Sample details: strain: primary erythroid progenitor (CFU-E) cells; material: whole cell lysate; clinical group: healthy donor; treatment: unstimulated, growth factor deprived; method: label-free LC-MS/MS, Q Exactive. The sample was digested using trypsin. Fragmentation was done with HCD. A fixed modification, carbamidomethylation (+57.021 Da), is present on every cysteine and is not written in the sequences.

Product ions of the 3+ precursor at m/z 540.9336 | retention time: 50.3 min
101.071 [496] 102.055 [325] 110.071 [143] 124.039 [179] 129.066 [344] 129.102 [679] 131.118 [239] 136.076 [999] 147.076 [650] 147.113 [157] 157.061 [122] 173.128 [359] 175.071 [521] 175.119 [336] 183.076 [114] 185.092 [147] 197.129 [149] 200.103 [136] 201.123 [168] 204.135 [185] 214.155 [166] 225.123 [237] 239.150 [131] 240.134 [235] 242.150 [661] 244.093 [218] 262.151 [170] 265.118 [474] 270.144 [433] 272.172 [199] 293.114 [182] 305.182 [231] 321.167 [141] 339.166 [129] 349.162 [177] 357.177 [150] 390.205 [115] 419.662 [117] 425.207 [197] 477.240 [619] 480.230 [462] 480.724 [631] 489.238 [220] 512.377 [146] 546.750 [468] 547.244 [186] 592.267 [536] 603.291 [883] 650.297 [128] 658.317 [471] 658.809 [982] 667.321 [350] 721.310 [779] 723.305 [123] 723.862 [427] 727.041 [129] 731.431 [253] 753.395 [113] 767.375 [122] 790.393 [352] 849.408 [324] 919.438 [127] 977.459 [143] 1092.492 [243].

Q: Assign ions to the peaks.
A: {"y1": 175.119, "y2": 262.151, "y3": 390.205, "y4": 477.240, "y5": 592.267, "y6": 721.310, "y7": 849.408, "y7++": 425.207, "y8": 977.459, "y8++": 489.238, "y9": 1092.492, "y9++": 546.750, "y10++": 603.291, "y11++": 667.321, "y12++": 723.862, "y13++": 767.375, "b2": 175.071, "y8-H2O++": 480.230, "y8-NH3++": 480.724, "y11-H2O++": 658.317, "y11-NH3++": 658.809, "b2-H2O": 157.061, "b3-H2O": 270.144, "a2": 147.076, "internal SL-CO": 173.128, "internal SL": 201.123, "internal LQ-CO": 214.155, "internal LQ": 242.150, "internal DQ": 244.093, "internal QLD": 357.177, "imm(Q)": 101.071, "imm(E)": 102.055}

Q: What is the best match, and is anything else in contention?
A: SSLQLDQKEDSQSR, probability 99%

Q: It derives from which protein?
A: Arf-GAP with SH3 domain, ANK repeat and PH domain-containing protein 1 (ASAP1, Q9ULH1), residues 295 to 308.

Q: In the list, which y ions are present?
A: y1, y2, y3, y4, y5, y6, y7, y8, y9, y10, y11, y12 and y13.